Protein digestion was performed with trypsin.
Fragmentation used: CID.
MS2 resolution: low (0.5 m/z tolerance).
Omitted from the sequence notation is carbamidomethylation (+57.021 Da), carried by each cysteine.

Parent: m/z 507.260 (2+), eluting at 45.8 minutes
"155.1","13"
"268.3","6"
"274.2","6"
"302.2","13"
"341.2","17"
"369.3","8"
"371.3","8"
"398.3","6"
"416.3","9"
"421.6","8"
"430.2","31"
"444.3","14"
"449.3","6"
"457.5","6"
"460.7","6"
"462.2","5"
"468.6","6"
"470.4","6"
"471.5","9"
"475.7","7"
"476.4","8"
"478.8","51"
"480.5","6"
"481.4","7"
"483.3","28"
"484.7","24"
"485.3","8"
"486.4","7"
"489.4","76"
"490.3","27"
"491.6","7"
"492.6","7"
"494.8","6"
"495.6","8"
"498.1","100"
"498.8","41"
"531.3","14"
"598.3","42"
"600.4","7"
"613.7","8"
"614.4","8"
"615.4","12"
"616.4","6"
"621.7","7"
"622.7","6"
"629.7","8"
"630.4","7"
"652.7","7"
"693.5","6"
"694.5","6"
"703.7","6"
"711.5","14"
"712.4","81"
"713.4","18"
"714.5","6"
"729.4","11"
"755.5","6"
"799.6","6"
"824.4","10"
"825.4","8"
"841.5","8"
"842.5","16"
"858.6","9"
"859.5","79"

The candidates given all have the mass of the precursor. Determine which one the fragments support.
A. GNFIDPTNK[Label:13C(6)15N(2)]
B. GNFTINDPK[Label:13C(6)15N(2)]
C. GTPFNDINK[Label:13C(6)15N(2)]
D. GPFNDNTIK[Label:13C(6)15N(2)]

D, sequence GPFNDNTIK[Label:13C(6)15N(2)].

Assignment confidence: 0.99
Fragment assignments:
* 155.1 = b2 or y1
* 268.3 = y2
* 274.2 = a3
* 302.2 = b3
* 369.3 = y3
* 398.3 = b4-H2O
* 416.3 = b4
* 430.2 = y7^2
* 478.8 = y8^2
* 483.3 = y4
* 498.1 = parent-H2O^2
* 531.3 = b5
* 598.3 = y5
* 694.5 = y6-H2O
* 712.4 = y6
* 713.4 = y6 M+1
* 729.4 = b7-NH3
* 841.5 = y7-H2O or b8-H2O
* 842.5 = y7-NH3 or b8-NH3
* 859.5 = y7